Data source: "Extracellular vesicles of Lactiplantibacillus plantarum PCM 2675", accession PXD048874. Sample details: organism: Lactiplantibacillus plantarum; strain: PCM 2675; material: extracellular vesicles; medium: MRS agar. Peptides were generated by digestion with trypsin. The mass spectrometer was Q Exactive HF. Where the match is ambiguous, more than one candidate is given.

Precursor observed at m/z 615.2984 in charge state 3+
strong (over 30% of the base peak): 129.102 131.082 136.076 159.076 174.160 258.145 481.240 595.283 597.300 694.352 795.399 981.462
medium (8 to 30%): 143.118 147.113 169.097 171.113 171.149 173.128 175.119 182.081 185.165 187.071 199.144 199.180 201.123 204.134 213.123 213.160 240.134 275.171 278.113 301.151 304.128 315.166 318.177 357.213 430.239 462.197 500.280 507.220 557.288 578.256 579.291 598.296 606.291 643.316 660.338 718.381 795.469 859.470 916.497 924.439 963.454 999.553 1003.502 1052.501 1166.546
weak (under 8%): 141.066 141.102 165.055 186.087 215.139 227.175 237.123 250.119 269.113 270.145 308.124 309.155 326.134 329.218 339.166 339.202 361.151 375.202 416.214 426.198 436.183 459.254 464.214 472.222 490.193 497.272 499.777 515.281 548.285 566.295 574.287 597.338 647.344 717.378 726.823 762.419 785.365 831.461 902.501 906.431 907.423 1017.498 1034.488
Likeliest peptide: SAVVGTYNAGETVNYNGK [confident, 99%]
Mods: none
Molecular formula: C79H122N22O29
Precursor mass error: -0.8 ppm
Share of listed intensity explained: 62%
Backbone bonds with an ion: 15 of 17
Residues whose order the peaks leave open: S1-A2, G5-T6
Fragment matches: y1-H2O = 129.102, a2 = 131.082, imm(Y) = 136.076, b2-H2O = 141.066, internal AV-CO = 143.118, y1 = 147.113, b2 = 159.076, internal AV = 171.113, internal VV-CO = 171.149, internal TV-CO = 173.128, internal NA = 186.087, internal GE = 187.071, internal VV = 199.144, internal TV = 201.123, y2 = 204.134, b3-H2O = 240.134, internal YN-CO = 250.119, b3 = 258.145, internal YN = 278.113, y3-NH3 = 301.151, internal TVN = 315.166, y3 = 318.177, a4 = 329.218, y6-NH3^2 = 339.166, b4-H2O = 339.202, b4 = 357.213, internal GTYN = 436.183, y4-NH3 = 464.214, y4 = 481.240, b6-H2O = 497.272, b6 = 515.281, y5-NH3 = 578.256, y5 = 595.283, b7-H2O = 660.338, y6 = 694.352, y15-NH3^2 = 785.365, y7 = 795.399, y8-H2O = 906.431, y8-NH3 = 907.423, y8 = 924.439, y9-H2O = 963.454, y9 = 981.462, y10-H2O = 1034.488, y10 = 1052.501, y11 = 1166.546